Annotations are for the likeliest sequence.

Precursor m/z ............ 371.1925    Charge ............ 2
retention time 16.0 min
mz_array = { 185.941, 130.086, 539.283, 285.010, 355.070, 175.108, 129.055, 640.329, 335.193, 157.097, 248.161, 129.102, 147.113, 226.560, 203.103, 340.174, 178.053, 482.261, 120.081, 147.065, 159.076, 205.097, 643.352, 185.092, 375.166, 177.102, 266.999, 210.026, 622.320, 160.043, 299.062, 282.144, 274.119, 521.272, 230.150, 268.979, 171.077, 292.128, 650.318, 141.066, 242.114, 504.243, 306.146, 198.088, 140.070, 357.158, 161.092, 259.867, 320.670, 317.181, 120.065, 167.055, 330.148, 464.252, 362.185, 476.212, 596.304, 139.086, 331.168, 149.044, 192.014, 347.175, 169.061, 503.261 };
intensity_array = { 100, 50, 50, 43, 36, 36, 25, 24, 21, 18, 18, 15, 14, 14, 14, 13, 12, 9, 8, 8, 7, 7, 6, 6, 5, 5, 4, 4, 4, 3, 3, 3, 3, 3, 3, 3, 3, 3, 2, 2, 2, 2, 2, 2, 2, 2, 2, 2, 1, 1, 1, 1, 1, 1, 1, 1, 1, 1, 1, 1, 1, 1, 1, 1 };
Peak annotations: 120.081 [F immonium]; 129.102 [y(1)-H2O]; 130.086 [y(1)-NH3]; 141.066 [TG-H2O internal]; 147.113 [y(1)]; 159.076 [TG internal]; 175.108 [a(2)]; 177.102 [GF-CO internal]; 185.092 [b(2)-H2O]; 203.103 [b(2)]; 205.097 [GF internal]; 230.150 [y(2)-H2O]; 242.114 [b(3)-H2O]; 248.161 [y(2)]; 274.119 [GFS-H2O internal]; 292.128 [GFS internal]; 306.146 [TGF internal]; 317.181 [y(3)-H2O]; 320.670 [y(6)(2+)]; 335.193 [y(3)]; 362.185 [p-H2O(2+)]; 464.252 [y(4)-H2O]; 476.212 [b(5)-H2O]; 482.261 [y(4)]; 521.272 [y(5)-H2O]; 539.283 [y(5)]; 622.320 [y(6)-H2O]; 640.329 [y(6)]
Rank 1: TTGFSTK [0.99]
PTMs: none | Molecular formula: C32H52N8O12 | Monoisotopic mass: 740.3705 Da | Matched intensity: 49% | Bonds covered: 6 of 6 | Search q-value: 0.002 | Protein: Peptidase S8 (CBS1_04240, A0ABX5QRB4) | Residues: 351-357 | Stretches of unproven order: none

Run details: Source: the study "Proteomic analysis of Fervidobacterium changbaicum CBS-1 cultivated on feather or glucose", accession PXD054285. Sample: Fervidobacterium changbaicum. Digestion protease: trypsin. The data come from Orbitrap Exploris 480.